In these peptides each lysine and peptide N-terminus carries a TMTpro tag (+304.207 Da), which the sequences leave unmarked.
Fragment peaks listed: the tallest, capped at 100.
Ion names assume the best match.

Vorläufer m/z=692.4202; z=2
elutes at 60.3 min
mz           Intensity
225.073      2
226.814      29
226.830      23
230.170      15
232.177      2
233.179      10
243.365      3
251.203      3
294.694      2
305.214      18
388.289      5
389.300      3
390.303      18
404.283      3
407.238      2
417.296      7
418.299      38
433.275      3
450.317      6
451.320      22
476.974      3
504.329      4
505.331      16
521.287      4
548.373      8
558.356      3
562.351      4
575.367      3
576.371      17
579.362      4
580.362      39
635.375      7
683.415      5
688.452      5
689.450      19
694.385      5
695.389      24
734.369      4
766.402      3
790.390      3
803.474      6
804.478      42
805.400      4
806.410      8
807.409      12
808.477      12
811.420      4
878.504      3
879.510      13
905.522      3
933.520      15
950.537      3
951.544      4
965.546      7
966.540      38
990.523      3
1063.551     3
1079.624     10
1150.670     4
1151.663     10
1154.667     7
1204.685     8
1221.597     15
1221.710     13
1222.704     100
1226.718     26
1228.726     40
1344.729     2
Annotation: y1 +K at 451.320; y2 +E at 580.362; y3 +D at 695.389; y4 +L at 808.477; y5 +A at 879.510; y6 +S at 966.540; b1 +I at 418.299; b2 +S at 505.331; b3 +A at 576.371; b4 +L at 689.450; b5 +D at 804.478; b6 +E at 933.520; y2-18 at 562.351; b3-18 at 558.356; a1 at 390.303; a3 at 548.373; a6 at 905.522; prec-18(2+) at 683.415; whole tag at 305.214
Candidate: ISALDEK
P(correct): 99%
Modifications: only the fixed ones | Elemental formula: C49[13C]14H108N10[15N]4O19 | Mass error: -0.6 ppm | Backbone bonds with an ion: 6 of 6 | Measured neutral mass: 1382.826 Da | Order not fixed by the main ion series: none

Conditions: Protein cleavage by trypsin. Source instrument: Orbitrap Fusion Lumos.